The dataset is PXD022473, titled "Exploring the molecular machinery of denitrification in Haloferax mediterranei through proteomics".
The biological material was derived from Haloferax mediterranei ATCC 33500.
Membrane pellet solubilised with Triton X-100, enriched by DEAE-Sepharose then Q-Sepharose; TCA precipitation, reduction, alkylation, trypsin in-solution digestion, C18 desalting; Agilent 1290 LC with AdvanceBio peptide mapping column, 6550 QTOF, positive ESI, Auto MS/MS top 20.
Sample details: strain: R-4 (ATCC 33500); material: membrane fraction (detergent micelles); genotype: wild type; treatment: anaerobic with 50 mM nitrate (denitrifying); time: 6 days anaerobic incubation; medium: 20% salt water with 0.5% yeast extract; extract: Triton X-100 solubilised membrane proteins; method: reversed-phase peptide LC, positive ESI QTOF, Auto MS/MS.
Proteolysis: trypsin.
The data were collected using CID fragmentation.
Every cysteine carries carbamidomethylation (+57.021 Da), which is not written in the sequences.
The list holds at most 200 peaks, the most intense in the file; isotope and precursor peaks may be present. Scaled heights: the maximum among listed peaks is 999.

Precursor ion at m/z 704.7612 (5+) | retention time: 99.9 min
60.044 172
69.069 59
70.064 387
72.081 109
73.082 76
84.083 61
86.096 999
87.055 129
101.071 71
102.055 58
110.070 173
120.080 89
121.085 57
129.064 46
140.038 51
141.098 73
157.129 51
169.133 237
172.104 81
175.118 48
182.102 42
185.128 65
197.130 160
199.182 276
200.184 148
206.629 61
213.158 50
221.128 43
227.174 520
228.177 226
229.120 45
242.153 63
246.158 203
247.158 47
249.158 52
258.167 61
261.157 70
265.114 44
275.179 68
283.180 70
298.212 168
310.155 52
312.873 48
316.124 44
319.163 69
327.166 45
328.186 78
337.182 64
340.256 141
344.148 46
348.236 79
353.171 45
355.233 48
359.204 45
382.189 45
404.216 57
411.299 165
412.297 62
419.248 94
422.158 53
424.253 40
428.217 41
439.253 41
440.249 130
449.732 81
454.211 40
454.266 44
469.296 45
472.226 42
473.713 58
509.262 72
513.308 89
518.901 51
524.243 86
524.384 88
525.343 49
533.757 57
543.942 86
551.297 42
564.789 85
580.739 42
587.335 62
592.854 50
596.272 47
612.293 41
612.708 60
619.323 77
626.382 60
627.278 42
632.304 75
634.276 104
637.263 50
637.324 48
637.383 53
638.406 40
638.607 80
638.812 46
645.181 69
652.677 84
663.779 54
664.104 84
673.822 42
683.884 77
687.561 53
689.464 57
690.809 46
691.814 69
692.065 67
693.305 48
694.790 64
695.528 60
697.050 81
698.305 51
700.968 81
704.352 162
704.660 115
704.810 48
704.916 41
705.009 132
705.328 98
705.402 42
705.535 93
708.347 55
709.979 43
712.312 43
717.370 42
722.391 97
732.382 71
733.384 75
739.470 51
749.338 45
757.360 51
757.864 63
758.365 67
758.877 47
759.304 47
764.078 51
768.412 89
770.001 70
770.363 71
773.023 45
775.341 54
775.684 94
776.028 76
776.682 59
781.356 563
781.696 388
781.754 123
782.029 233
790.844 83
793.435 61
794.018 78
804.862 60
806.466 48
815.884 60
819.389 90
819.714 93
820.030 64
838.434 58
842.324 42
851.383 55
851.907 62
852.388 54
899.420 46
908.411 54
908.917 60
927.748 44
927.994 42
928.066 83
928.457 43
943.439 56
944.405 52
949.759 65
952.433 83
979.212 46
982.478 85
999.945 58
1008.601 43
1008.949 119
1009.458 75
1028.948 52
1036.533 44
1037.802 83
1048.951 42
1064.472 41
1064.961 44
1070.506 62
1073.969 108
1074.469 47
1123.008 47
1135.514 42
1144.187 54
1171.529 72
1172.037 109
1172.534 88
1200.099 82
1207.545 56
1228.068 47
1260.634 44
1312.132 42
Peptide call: LLLAIGGTPTQLPVENSDADGIHHFWTFQDAR (fairly high)
Mods: none
Calculated mass: 3518.7583 Da
Precursor mass error: +3.2 ppm
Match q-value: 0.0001
Taxon: Haloferax mediterranei
Observed mass: 3518.770 Da
Ion assignments: 175.118 = y1; 246.158 = y2; 1070.506 = y8; 1207.545 = y9; 757.864 = y12(2+); 908.411 = y15(2+); 1008.949 = y17(2+); 1123.008 = y19(2+); 1171.529 = y20(2+); 781.356 = y20(3+); 1228.068 = y21(2+); 227.174 = b2; 340.256 = b3; 411.299 = b4; 524.384 = b5; 739.470 = b8; 928.457 = b26(3+); 899.420 = y15-H2O(2+); 999.945 = y17-H2O(2+); 1064.472 = y18-H2O(2+); 199.182 = a2; 298.212 = internal-LLA; 327.166 = internal-PTQ; 355.233 = internal-LAIG; 439.253 = internal-LPVE; 440.249 = internal-PTQL; 60.044 = imm S; 70.064 = imm P; 72.081 = imm V; 86.096 = imm L/I; 87.055 = imm N; 101.071 = imm Q; 102.055 = imm E; 110.070 = imm H; 120.080 = imm F; 758.365 = y12(2+) iso1; 781.696 = y20(3+) iso1; 782.029 = y20(3+) iso2; 908.917 = y15(2+) iso1; 1009.458 = y17(2+) iso1; 1172.037 = y20(2+) iso1; 1172.534 = y20(2+) iso2